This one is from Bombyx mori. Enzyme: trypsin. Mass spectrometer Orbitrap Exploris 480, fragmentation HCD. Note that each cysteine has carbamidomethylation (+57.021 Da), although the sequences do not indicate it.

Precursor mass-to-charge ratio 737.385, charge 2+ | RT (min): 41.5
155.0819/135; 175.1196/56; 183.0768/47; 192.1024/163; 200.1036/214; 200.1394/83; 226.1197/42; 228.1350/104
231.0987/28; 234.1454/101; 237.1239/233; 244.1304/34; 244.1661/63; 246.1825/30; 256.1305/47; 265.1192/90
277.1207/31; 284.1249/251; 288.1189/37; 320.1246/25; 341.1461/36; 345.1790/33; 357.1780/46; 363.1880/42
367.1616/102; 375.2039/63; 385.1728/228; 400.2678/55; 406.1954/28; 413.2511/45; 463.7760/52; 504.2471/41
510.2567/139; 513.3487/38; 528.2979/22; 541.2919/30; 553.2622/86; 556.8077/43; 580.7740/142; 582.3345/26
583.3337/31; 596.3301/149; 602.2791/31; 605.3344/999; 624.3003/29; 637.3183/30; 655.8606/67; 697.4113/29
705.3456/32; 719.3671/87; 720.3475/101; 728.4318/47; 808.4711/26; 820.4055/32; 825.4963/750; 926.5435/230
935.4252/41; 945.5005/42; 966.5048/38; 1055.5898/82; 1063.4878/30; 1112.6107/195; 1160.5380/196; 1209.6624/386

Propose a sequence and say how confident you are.
YTPGETPSQIRPK (confidence 90%)

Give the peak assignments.
y2 244.1661 | y3 400.2678 | y4 513.3487 | y7 825.4963 | y7++ 413.2511 | y8 926.5435 | y8++ 463.7760 | y9 1055.5898 | y9++ 528.2979 | y10 1112.6107 | y10++ 556.8077 | y11 1209.6624 | y11++ 605.3344 | y12++ 655.8606 | b2 265.1192 | y7-NH3 808.4711 | y11-H2O++ 596.3301 | a2 237.1239 | PG internal 155.0819 | ET internal 231.0987 | TPG internal 256.1305 | PGE internal 284.1249 | GET internal 288.1189 | TPGE internal 385.1728 | PSQIR internal 582.3345